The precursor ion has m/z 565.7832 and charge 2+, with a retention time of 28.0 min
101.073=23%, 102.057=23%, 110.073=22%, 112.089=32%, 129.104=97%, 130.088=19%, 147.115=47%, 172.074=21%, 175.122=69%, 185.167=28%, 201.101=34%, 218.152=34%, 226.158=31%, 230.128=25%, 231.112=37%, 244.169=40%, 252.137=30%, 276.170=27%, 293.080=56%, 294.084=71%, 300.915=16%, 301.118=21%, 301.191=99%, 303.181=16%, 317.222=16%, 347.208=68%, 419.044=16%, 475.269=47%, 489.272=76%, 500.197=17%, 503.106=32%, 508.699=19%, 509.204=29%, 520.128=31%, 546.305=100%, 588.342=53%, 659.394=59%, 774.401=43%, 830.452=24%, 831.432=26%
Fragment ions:
- y(1) +K, 147.115
- y(2) +A, 218.152
- y(3) +V, 317.222
- y(5) +GD, 489.272
- y(6) +V, 588.342
- y(8) +NQ, 830.452
- b(2) +NG, 172.074
- b(3) +E, 301.118
- y(1)-H2O, 129.104
- y(1)-NH3, 130.088
- imm Q, 101.073
- imm E, 102.057
Leading candidate: NGENQVGDVAK (99%)
PTMs: none
Chemical formula: C45H75N15O19
Mass error: +13.7 ppm
Cleavages seen: 7 of 10
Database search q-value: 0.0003
Precursor neutral mass: 1129.552 Da
Stretches of unproven order: N1-G2, N4-Q5, G7-D8

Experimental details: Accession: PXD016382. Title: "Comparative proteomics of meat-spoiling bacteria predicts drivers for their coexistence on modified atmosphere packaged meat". Recorded for this sample: material: bacterial cells; medium: meat simulation medium; time: exponential growth phase. The sample was digested using trypsin. Tandem mass spectra were obtained on Q Exactive HF-X by means of HCD fragmentation.